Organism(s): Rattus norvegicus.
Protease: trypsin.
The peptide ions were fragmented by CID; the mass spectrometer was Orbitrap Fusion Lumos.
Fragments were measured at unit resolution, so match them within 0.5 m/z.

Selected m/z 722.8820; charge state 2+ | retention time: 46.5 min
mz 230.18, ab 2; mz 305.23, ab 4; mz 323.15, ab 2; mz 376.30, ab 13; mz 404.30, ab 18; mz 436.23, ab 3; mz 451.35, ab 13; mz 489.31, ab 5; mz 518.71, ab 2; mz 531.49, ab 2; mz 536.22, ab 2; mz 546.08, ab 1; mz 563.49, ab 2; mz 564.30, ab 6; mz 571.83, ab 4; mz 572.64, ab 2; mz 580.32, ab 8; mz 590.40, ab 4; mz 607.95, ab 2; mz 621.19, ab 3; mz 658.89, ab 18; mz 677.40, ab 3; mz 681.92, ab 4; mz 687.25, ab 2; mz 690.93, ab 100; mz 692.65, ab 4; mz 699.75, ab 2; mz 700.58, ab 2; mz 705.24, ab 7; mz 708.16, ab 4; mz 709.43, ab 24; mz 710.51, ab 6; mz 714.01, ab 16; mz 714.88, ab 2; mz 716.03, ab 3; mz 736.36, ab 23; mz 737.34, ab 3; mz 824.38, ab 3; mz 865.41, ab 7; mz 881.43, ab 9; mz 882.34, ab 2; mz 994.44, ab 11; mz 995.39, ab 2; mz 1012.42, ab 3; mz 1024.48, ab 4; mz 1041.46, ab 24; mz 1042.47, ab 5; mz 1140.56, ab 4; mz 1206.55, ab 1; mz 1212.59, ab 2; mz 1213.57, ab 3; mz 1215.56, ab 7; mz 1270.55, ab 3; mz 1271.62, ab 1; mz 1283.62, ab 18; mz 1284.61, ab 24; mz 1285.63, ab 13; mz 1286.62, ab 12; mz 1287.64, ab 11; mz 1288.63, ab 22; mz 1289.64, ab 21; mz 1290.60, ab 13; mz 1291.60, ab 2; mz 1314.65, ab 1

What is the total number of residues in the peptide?
7 amino acid residues.

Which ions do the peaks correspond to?
y1 +K[+304.2071] at 451.35 | y2 +E at 580.32 | y3 +E at 709.43 | y4 +D at 824.38 | y5 +G at 881.43 | y6 +C[+57.0215] at 1041.46 | b1 +[+304.2071]-V at 404.30 | b2 +C[+57.0215] at 564.30 | b3 +G at 621.19 | b4 +D at 736.36 | b5 +E at 865.41 | b6 +E at 994.44 | y6-17 at 1024.48 | a1 at 376.30 | precursor-18^2 at 714.01 | y3+i at 710.51 | b4+i at 737.34 | y5+i at 882.34 | b6+i at 995.39 | y6+i at 1042.47

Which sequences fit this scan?
[+304.2071]-VC[+57.0215]GDEEK[+304.2071] (confidence 0.99)

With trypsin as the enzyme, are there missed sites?
None.